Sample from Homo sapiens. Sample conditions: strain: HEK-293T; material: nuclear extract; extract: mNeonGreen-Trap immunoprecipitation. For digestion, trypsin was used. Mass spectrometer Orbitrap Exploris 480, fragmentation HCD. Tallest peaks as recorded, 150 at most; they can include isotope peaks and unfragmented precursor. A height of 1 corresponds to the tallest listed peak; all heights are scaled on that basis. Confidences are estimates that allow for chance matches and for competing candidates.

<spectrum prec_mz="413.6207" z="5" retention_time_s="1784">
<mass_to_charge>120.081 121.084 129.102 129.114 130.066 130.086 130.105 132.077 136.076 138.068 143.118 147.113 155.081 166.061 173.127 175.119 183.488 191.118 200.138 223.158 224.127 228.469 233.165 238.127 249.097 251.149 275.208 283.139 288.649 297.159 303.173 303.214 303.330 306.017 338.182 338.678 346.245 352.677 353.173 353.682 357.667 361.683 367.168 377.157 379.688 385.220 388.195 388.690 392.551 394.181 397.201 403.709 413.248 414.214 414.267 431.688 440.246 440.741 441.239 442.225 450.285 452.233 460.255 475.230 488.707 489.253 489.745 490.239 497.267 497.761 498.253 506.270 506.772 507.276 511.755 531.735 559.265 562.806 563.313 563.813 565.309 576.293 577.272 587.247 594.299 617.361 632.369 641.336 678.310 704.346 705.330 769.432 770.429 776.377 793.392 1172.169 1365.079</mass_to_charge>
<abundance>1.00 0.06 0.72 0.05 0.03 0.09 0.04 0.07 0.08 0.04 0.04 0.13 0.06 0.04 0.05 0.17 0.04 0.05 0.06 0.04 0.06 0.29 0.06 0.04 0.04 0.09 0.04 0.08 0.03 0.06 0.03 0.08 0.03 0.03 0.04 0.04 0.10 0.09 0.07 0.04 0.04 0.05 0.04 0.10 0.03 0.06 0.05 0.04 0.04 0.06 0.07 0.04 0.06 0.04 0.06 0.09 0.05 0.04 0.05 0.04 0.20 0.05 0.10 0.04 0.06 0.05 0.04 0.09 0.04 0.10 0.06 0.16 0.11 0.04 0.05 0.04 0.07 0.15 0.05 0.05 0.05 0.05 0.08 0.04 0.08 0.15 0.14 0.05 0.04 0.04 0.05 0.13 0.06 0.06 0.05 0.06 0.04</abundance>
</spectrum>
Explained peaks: y1 +K = 147.113, y2 +R = 303.214, y5 +TVE = 632.369, y6 +H = 769.432, y6++ = 385.220, y8++ +NQ = 506.270, y9++ +I = 562.806, b3 +QQH = 394.181, b5 +LS = 594.299, b6++ +Q = 361.683, b7 +A = 793.392, b7++ = 397.201, y1-H2O = 129.102, y1-NH3 = 130.086, y7-H2O++ = 440.246, y7-NH3++ = 440.741, y8-H2O++ = 497.267, y8-NH3++ = 497.761, b3-NH3 = 377.157, b4-H2O = 489.253, b4-NH3 = 490.239, b5-H2O = 576.293, b5-NH3 = 577.272, b5-H2O++ = 288.649, b6-H2O = 704.346, b6-NH3 = 705.330, b6-H2O++ = 352.677, b6-NH3++ = 353.173, b7-NH3 = 776.377, b7-H2O++ = 388.195, b7-NH3++ = 388.690, internal HL = 251.149, internal HLS = 338.182, internal QAFI = 460.255, immonium F = 120.081, immonium R = 129.114, immonium F M+1 = 121.084, y7-NH3++ M+1 = 441.239, y8++ M+1 = 506.772, y8++ M+2 = 507.276, y9++ M+1 = 563.313, y9++ M+2 = 563.813, y6 M+1 = 770.429
Proposed peptides:
#1 QQHLSQAFINQHTVERK | very strong
Modifications: none | Matched intensity: 59% | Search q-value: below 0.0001 | Protein match: Zinc finger CCCH domain-containing protein 8 (ZC3H8, Q8N5P1) | Residues: 176-192 | Taxon: Homo sapiens | Neutral mass: 2063.067 Da | Stretches of unproven order: Q1-H3, L4-S5, N10-Q11, T13-E15